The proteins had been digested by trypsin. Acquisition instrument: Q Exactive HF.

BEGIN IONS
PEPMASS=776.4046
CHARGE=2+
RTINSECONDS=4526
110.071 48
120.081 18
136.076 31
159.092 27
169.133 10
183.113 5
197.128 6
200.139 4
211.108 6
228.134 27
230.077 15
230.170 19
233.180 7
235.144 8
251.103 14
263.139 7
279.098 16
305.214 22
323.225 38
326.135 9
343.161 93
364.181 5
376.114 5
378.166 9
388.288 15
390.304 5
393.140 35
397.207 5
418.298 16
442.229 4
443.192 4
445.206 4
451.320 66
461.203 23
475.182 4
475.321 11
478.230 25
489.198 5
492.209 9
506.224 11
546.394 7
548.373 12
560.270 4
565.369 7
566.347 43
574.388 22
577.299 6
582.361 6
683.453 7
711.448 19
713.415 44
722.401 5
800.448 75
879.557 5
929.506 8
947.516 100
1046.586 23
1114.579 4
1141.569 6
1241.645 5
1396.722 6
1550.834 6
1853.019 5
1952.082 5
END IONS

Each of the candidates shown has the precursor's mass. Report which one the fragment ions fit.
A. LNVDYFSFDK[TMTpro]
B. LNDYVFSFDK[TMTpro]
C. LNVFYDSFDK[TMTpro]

Answer: B
Ion types: b and y; matched: 7 for A, 9 for B and 5 for C.

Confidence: 99%
Peak annotations: 947.516: y5 | 343.161: b3 | 800.448: y4 | 451.320: y1 | 713.415: y3 | 566.347: y2 | 393.140: int. NDY | 136.076: Y immonium | 228.134: b2 | 478.230: a4 | 1046.586: y6 | 305.214: whole tag | 120.081: F immonium | 279.098: int. DY | 230.077: int. ND | 251.103: int. DY-CO | 506.224: b4 | 378.166: int. DYV | 492.209: int. NDYV | 326.135: b3-NH3 | 235.144: int. YV-CO | 929.506: y5-H2O | 263.139: int. YV | 211.108: b2-NH3 | 489.198: b4-NH3 | 200.139: a2